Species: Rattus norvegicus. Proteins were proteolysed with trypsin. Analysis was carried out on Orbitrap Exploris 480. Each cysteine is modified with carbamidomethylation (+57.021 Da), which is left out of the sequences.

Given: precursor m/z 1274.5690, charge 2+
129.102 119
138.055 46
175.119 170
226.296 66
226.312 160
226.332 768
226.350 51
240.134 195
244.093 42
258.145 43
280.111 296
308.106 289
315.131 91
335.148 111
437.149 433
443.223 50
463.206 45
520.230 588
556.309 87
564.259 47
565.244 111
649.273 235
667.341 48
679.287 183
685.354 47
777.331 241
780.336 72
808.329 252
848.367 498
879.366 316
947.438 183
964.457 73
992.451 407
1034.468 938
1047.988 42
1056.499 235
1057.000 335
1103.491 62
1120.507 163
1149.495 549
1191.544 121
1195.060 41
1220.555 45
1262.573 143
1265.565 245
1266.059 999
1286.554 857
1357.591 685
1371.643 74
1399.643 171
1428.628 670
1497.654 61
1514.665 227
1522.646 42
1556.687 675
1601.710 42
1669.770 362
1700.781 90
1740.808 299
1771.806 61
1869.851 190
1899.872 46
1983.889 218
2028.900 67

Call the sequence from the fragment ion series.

The precursor's neutral mass is 2547.123 Da, given m/z 1274.5690 and charge 2+.

The y ions, taken from the C-terminus, build up from water plus a proton (19.018):
y1 175.119: +156.101 = R
y2 335.148: +160.029 = C(+57.02)
y3 463.206: +128.058 = Q
y4 520.230: +57.024 = G
y5 649.273: +129.043 = E
y6 777.331: +128.058 = Q
y7 848.367: +71.036 = A
y8 947.438: +99.071 = V
y9 1034.468: +87.030 = S
y10 1149.495: +115.027 = D
y11 1286.554: +137.059 = H
y12 1357.591: +71.037 = A
y13 1428.628: +71.037 = A
y14 1556.687: +128.059 = Q
y15 1669.770: +113.083 = L/I
y16 1740.808: +71.038 = A
y17 1869.851: +129.043 = E
y18 1983.889: +114.038 = N
Step from the last y ion to MH+: 564.24 = residues not identified by this step

b series, read from the N-terminus, starting from a proton (1.007):
b2 308.106: +307.099 = a gap consistent with C(+57.02) + F
b3 437.149: +129.043 = E
b4 565.244: +128.095 = K
b5 679.287: +114.043 = N
b6 808.329: +129.042 = E
b7 879.366: +71.037 = A
b8 992.451: +113.085 = L/I
b9 1120.507: +128.056 = Q
b10 1191.544: +71.037 = A
b11 1262.573: +71.029 = A
b12 1399.643: +137.070 = H
b13 1514.665: +115.022 = D
b14 1601.710: +87.045 = S
b15 1700.781: +99.071 = V
b16 1771.806: +71.025 = A
b17 1899.872: +128.066 = Q
b18 2028.900: +129.028 = E

These steps get as far as (307.099 Da)EKNEALQAAHDSVAQEGQCR, leaving the gaps open. I and L are not distinguished.

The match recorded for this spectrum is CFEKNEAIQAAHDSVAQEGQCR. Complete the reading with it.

C(+57.02)F accounts for the 307.099 gap (calc. 307.099).
The whole peptide comes to 2547.123 Da, against 2547.123 measured.

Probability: 99%
Peaks accounted for:
mz,ion
175.119,y1
240.134,int(EK-H2O)
244.093,int(NE)
258.145,int(EK)
280.111,a2
308.106,b2
315.131,int(NEA)
335.148,y2
437.149,b3
443.223,int(KNEA)
463.206,y3
520.230,y4
565.244,b4
649.273,y5
679.287,b5
777.331,y6
780.336,a6
808.329,b6
848.367,y7
879.366,b7
947.438,y8
964.457,a8
992.451,b8
1034.468,y9
1047.988,y19-NH3 2+
1056.499,y19 2+
1057.000,y19 2+ isotope
1103.491,b9-NH3
1120.507,b9
1149.495,y10
1191.544,b10
1262.573,b11
1265.565,precursor-H2O 2+
1266.059,precursor-NH3 2+
1286.554,y11
1357.591,y12
1371.643,a12
1399.643,b12
1428.628,y13
1497.654,b13-NH3
1514.665,b13
1556.687,y14
1601.710,b14
1669.770,y15
1700.781,b15
1740.808,y16
1771.806,b16
1869.851,y17
1899.872,b17
1983.889,y18
2028.900,b18